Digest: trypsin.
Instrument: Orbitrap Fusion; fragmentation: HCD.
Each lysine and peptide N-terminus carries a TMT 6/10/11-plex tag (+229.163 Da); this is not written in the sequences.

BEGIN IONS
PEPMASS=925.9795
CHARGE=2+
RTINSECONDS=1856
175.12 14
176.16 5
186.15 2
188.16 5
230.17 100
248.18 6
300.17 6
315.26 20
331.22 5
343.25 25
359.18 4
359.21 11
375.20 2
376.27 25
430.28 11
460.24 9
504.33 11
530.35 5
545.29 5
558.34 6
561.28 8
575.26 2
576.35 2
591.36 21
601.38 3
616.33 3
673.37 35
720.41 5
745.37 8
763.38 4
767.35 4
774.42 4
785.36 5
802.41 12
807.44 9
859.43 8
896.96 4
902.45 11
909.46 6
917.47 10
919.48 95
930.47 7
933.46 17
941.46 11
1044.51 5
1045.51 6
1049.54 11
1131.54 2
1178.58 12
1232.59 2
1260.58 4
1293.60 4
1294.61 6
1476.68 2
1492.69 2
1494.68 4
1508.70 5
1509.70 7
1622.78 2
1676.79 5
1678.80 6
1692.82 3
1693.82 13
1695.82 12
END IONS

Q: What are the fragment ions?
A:
  376.27 y1 +K
  504.33 y2 +Q
  591.36 y3 +S
  720.41 y4 +E
  807.44 y5 +S
  1049.54 y8 +GAN
  1178.58 y9 +E
  1293.60 y10 +D
  1508.70 y12 +SQ
  343.25 b1 +L
  430.28 b2 +S
  558.34 b3 +Q
  673.37 b4 +D
  802.41 b5 +E
  859.43 b6 +G
  930.47 b7 +A
  1044.51 b8 +N
  1131.54 b9 +S
  1260.58 b10 +E
  315.26 a1
  530.35 a3
  774.42 a5
  1232.59 a10
  230.17 tag ion
  1045.51 b8 13C
  1294.61 y10 13C
  1509.70 y12 13C

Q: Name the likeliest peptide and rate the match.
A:
- LSQDEGANSESQK (0.99)